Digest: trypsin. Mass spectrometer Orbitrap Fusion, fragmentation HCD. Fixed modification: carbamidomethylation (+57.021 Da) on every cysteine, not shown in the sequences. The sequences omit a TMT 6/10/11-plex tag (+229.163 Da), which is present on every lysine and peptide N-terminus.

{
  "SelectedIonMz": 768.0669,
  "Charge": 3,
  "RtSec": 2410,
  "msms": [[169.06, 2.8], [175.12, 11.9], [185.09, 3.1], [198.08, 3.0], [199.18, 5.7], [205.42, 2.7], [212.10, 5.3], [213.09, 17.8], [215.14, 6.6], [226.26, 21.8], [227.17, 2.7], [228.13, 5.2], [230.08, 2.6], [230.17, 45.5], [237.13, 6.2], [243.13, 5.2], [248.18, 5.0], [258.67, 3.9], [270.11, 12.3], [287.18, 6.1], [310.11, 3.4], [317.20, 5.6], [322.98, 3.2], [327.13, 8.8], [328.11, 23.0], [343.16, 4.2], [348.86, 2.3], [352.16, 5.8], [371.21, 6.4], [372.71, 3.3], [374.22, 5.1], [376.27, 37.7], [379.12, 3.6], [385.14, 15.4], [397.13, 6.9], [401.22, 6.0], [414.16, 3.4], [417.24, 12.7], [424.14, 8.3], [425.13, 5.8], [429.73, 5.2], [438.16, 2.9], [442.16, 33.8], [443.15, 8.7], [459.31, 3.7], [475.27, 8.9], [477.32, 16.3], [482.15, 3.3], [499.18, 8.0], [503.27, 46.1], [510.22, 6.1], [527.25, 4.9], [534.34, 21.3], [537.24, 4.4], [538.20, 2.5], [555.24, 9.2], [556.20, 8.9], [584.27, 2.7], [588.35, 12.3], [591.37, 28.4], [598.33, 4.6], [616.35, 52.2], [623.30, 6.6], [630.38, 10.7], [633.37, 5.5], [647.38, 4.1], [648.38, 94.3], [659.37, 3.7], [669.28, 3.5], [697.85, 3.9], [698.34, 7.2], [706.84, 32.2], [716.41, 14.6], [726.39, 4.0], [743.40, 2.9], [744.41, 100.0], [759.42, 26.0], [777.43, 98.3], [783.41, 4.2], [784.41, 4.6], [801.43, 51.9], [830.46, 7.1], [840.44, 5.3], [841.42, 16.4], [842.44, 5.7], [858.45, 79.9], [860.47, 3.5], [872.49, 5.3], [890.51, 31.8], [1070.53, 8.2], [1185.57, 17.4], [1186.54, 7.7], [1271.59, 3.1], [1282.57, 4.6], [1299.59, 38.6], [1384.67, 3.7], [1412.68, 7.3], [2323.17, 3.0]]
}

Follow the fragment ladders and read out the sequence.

Neutral mass 2301.179 Da (precursor m/z 768.0669, 3+).

y ladder as read from the C-terminus, with water plus a proton (19.018) as the base:
y1 376.27: +357.25 = K(+229.16)
y2 477.32: +101.05 = T
y3 534.34: +57.02 = G
y4 591.37: +57.03 = G
y5 648.38: +57.01 = G
y6 777.43: +129.05 = E
y7 890.51: +113.08 = L/I
From the last y ion to the whole peptide (MH+): 1411.68 = an unresolved gap

Stepping through the b ions from the N-terminus, beginning from a proton (1.007):
b1 317.20: +316.19 = S with the terminal +229.16
b2 374.22: +57.02 = G
b3 503.27: +129.05 = E
b4 616.35: +113.08 = L/I
b5 744.41: +128.06 = Q
b6 801.43: +57.02 = G
b7 858.45: +57.02 = G
b9 1070.53: +212.08 = possibly D + P
b10 1185.57: +115.04 = D

Joining the ladders at b 1185.57 and y 890.51: 227.11 = possibly L/I + N, or Q + V

Reading, N- to C-terminus: SGELQGG[212.08]D[227.11]LEGGGTK (unresolved stretches are given as masses). Mass does not tell L from I, so L stands for either.

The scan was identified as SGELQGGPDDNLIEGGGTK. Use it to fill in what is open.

The gap of 212.08 is PD, calculated 212.080.
The gap of 227.11 is NL, calculated 227.127.
Total: 2301.185 Da calculated, 2301.179 Da from the precursor.

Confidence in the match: 0.99
Peak assignments:
* 185.09 = internal-PD-CO
* 199.18 = internal-LI-CO
* 212.10 = internal-GGP
* 213.09 = internal-PD
* 215.14 = internal-EL-CO
* 227.17 = internal-LI
* 228.13 = internal-NL
* 230.08 = internal-DN
* 230.17 = tag ion
* 243.13 = internal-EL
* 258.67 = y3-H2O(2+)
* 270.11 = internal-GPD
* 287.18 = y4-H2O(2+)
* 317.20 = b1
* 327.13 = internal-GGPD
* 328.11 = internal-PDD
* 343.16 = internal-DNL
* 374.22 = b2
* 376.27 = y1
* 385.14 = internal-GPDD
* 442.16 = internal-PDDN
* 459.31 = y2-H2O
* 475.27 = a3
* 477.32 = y2
* 503.27 = b3
* 534.34 = y3
* 555.24 = internal-PDDNL
* 588.35 = a4
* 591.37 = y4
* 598.33 = b4-H2O
* 616.35 = b4
* 630.38 = y5-H2O
* 648.38 = y5
* 716.41 = a5
* 726.39 = b5-H2O
* 744.41 = b5
* 759.42 = y6-H2O
* 777.43 = y6
* 783.41 = b6-H2O
* 801.43 = b6
* 830.46 = a7
* 840.44 = b7-H2O
* 841.42 = b7-NH3
* 858.45 = b7
* 890.51 = y7
* 1070.53 = b9
* 1185.57 = b10
* 1271.59 = a11
* 1282.57 = b11-NH3
* 1299.59 = b11
* 1412.68 = b12